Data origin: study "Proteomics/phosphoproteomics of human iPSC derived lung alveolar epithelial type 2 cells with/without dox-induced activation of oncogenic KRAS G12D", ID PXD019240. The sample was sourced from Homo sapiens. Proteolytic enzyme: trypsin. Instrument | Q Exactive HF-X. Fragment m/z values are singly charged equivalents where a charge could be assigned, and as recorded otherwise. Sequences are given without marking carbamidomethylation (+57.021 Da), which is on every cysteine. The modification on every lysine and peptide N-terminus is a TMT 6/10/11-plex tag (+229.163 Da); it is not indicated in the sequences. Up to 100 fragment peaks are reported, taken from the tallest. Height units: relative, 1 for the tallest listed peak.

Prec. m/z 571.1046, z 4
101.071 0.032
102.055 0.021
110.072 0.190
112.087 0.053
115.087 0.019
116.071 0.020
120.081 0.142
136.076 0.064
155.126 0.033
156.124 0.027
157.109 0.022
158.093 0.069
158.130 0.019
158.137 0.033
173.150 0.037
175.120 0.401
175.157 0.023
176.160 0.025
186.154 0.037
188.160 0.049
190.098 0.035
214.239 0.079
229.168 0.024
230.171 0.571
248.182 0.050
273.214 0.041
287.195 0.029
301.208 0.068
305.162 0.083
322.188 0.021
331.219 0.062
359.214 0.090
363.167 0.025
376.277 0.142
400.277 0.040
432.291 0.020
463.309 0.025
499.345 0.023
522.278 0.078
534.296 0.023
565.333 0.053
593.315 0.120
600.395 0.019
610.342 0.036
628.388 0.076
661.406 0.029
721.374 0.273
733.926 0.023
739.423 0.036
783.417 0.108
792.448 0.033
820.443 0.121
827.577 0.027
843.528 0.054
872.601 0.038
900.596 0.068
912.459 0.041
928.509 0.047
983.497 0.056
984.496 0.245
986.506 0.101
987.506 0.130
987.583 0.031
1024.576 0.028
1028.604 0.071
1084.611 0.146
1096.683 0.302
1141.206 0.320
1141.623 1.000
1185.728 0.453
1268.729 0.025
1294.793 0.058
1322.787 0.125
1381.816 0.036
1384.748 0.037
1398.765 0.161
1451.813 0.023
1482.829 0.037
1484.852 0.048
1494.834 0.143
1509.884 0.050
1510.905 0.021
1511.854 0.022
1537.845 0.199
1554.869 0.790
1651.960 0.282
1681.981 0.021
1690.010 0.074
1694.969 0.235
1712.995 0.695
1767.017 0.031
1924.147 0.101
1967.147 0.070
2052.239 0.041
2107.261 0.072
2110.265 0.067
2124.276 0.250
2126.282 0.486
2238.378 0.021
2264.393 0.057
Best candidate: AIKELGDHVTNLRK (prob. 90%)
Chemical formula: C93[13C]12H180N25[15N]3O27; Error: +0.3 ppm; Cleavages seen: 6 of 13; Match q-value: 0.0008; Source protein: Ferritin heavy chain (FTH1, P02794); Location: 145-158; Species: Homo sapiens; Precursor neutral mass: 2280.389 Da; Order not shown by the fragments: I2-E4, G6-D7, V9-R13
Ion assignments: y1 +K (376.28), y7 (1096.68), y9 +GD (1268.73), y10 +L (1381.82), b1 +A (301.21), b4 +IKE (900.60), b7 +LGD (1185.73), b8 +H (1322.79), y5-NH3 (843.53), a1 (273.21), a4 (872.60), a8 (1294.79), precursor 2+ (1141.21), imm E (102.06), imm H (110.07), imm R-NH3 (112.09), tag ion (230.17)